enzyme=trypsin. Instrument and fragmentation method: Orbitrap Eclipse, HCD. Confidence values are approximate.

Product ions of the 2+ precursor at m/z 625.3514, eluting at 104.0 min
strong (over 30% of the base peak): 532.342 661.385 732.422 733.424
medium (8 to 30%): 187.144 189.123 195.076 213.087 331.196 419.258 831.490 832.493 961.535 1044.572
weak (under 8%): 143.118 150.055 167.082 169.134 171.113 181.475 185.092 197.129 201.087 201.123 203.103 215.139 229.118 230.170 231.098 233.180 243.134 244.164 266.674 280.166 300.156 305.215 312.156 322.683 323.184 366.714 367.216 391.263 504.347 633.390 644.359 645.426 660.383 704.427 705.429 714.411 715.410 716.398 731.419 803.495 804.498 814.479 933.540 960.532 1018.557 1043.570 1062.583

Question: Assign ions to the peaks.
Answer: y2 (189.123), b1 (419.258), b2 (532.342), b3 (661.385), b4 (732.422), b5 (831.490), b6 (960.532), y2-18 (171.113), b3-17 (644.359), b4-18 (714.411), b7-18 (1043.570), a1 (391.263), a2 (504.347), a3 (633.390), a4 (704.427), a5 (803.495), internal-TL-28 (187.144), internal-TL-18 (197.129), internal-EA (201.087), internal-VE-28 (201.123), internal-ET-28 (203.103), internal-ET-18 (213.087), internal-TL (215.139), internal-VE (229.118), internal-ET (231.098), internal-LE (243.134), internal-EAV (300.156), intact tag (305.215)

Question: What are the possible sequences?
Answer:
1) (tmtpro)-NLEAVETLG (high, 99%)